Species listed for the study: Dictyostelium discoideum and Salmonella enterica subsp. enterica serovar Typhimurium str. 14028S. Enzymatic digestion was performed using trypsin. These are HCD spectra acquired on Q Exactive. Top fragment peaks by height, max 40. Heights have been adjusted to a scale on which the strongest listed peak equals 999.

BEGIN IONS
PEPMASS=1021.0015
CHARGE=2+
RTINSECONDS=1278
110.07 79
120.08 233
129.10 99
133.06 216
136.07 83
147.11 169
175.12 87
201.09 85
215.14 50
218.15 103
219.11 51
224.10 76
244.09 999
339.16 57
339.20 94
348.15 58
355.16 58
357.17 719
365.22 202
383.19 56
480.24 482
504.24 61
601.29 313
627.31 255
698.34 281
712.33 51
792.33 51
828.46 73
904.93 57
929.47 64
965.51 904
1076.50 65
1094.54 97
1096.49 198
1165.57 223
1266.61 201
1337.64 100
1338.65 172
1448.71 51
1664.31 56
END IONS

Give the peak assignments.
147.11: y1 | 218.15: y2 | 365.22: y3 | 480.24: y4 | 627.31: y5 | 698.34: y6 | 965.51: y9 | 1094.54: y10 | 1165.57: y11 | 1266.61: y12 | 244.09: b2 | 357.17: b3 | 504.24: b4 | 129.10: y1-H2O | 1448.71: y14-H2O | 339.16: b3-H2O | 201.09: int AE | 219.11: int FA | 339.20: int PGIA | 348.15: int FAE | 355.16: int AEPG | 601.29: int PGIAFD | 120.08: immonium F

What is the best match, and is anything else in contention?
DQLFAEATAEPGIAFDFAK - 99%

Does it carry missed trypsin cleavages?
No missed sites.

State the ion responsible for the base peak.
The peak at m/z 244.09 is assigned to b2, which represents the first 2 residues (DQ), charge 1+.

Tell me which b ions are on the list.
b2, b3 and b4.

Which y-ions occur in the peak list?
y1, y2, y3, y4, y5, y6, y9, y10, y11 and y12.